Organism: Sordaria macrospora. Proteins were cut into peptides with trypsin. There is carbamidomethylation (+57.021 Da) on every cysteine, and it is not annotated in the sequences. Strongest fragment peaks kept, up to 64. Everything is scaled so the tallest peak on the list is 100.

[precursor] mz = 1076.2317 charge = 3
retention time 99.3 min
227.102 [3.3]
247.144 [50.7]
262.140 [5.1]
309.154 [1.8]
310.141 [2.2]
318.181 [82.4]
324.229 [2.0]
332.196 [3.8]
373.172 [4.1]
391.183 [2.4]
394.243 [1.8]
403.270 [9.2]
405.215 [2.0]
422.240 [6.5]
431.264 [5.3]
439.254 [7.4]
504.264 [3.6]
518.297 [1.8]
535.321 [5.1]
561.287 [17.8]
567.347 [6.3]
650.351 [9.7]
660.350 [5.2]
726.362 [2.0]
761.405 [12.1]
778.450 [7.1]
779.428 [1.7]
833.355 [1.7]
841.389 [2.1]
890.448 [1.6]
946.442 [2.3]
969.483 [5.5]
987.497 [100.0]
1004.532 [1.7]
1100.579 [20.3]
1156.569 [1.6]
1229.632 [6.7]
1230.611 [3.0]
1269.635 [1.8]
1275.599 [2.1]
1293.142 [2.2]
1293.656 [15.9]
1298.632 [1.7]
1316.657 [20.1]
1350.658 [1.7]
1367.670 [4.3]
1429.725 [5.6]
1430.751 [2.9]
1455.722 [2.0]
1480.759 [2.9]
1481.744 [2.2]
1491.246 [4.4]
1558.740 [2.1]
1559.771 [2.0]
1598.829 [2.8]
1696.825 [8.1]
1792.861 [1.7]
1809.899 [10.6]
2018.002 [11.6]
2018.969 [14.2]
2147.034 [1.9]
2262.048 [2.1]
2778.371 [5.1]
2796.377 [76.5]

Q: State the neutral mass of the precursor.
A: The expression (m/z − 1.00728) × 3 evaluates to 3225.673 Da.

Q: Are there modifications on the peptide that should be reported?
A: No reportable modification.

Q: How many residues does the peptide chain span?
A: Residues: 29.

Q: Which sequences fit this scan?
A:
1. VFALPNPLLDKPESFELSELPETVGLEDK 0.99

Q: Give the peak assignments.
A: PE internal (227.102) | b2 (247.144) | y2 (262.140) | PNP internal (309.154) | b3 (318.181) | PLL internal (324.229) | FAL internal (332.196) | y3-18 (373.172) | y3 (391.183) | a4 (403.270) | LPNP internal (422.240) | b4 (431.264) | PLLD internal (439.254) | y4 (504.264) | PNPLL internal (535.321) | y5 (561.287) | PLLDK internal (567.347) | PNPLLD internal (650.351) | y6 (660.350) | y7 (761.405) | y8 (890.448) | y9-18 (969.483) | y9 (987.497) | y10 (1100.579) | y11 (1229.632) | y23^2 (1293.142) | y12-18 (1298.632) | y12 (1316.657) | y13 (1429.725) | y27-18^2 (1481.744) | y16 (1792.861) | y18 (2018.969) | y19 (2147.034) | y25-18 (2778.371) | y25 (2796.377)

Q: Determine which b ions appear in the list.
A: b2, b3 and b4.